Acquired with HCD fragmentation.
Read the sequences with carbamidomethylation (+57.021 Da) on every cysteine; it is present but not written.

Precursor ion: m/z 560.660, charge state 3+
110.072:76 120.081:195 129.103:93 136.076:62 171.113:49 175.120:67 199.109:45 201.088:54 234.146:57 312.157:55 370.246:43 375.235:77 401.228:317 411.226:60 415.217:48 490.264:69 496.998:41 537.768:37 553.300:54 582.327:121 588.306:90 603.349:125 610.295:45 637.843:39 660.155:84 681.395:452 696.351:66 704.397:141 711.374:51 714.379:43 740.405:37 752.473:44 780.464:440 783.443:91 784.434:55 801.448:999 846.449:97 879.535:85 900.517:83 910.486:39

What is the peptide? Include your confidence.
KVAAPDVVVPTLDTVR - strong

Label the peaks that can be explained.
171.113 [int VA], 175.120 [y1], 199.109 [int PT], 312.157 [int PDV], 370.246 [b4], 375.235 [y3], 401.228 [y7^2+], 411.226 [int PDVV], 490.264 [y4], 582.327 [b6], 603.349 [y5], 681.395 [b7], 704.397 [y6], 752.473 [a8], 780.464 [b8], 783.443 [y7-H2O], 801.448 [y7], 879.535 [b9], 900.517 [y8]

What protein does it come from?
Cytoplasmic dynein 1 heavy chain 1 (DYNC1H1, Q14204), residues 2561 to 2576.

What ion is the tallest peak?
You are looking at y7 at m/z 801.448, which corresponds to the last 7 residues (PTLDTVR), charge 1+.